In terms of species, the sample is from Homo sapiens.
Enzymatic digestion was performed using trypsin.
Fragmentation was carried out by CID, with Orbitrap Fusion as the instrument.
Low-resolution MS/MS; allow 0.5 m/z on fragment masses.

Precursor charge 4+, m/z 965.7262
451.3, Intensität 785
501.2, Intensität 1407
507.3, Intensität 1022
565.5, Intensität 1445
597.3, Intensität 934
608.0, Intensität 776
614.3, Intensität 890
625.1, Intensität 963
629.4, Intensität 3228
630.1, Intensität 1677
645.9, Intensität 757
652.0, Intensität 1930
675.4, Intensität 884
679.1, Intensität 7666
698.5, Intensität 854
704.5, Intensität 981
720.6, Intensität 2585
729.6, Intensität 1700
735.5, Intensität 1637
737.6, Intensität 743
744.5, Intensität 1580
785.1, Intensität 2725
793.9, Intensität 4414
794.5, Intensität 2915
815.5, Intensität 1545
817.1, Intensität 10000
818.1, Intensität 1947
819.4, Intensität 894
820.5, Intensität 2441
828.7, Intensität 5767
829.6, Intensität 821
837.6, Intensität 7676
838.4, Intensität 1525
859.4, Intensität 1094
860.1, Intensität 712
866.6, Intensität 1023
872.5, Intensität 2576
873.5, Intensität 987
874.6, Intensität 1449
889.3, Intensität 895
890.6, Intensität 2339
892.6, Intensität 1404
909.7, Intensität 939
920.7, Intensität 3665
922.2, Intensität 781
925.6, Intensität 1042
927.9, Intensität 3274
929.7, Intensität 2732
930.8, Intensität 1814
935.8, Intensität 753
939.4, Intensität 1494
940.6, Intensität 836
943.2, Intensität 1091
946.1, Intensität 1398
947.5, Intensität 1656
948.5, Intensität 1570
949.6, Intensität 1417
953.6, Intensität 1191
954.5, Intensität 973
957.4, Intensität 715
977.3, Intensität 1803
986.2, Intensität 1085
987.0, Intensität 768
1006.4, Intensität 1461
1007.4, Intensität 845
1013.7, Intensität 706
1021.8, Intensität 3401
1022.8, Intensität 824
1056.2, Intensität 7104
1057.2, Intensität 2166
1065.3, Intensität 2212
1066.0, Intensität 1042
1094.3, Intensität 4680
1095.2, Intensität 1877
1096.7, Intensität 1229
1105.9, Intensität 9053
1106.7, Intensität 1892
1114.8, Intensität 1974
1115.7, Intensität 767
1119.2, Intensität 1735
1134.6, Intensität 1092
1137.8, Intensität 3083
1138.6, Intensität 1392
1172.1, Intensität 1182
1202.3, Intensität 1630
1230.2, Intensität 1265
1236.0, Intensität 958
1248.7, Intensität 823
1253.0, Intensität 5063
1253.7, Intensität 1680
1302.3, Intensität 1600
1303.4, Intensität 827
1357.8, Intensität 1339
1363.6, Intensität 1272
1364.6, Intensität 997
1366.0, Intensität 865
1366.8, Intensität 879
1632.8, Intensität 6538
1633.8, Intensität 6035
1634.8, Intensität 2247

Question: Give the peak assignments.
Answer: y5 (597.3), y6 (744.5), y7 (859.4), y8 (1006.4), y10 (1248.7), y11 (1363.6), y14 (1632.8), y14++ (817.1), y15++ (866.6), y20++ (1094.3), y21++ (1137.8), y22++ (1202.3), y23++ (1253.0), y24++ (1302.3), b2 (507.3), b4 (735.5), b5 (872.5), b6++ (501.2), b7++ (565.5), b8++ (629.4), b9++ (679.1), b10++ (729.6), b11++ (793.9), b12++ (837.6), b14++ (929.7), b15++ (986.2), b16++ (1021.8), b17++ (1065.3), b18++ (1114.8), b17-H2O++ (1056.2), b5 iso1 (873.5), y8 iso1 (1007.4), y11 iso1 (1364.6), y14 iso1 (1633.8)

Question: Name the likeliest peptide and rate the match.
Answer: [TMTpro]-SDVEHEQQVTESPSLASVPTADELFDFHIGDR
Reliability: firm, 99%

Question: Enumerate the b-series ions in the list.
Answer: b2, b4, b5, b6, b7, b8, b9, b10, b11, b12, b14, b15, b16, b17 and b18.

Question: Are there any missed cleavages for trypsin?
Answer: No, none.

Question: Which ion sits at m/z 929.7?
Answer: Identity of m/z 929.7: b14++ - the first 14 residues (SDVEHEQQVTESPS), charge 2+.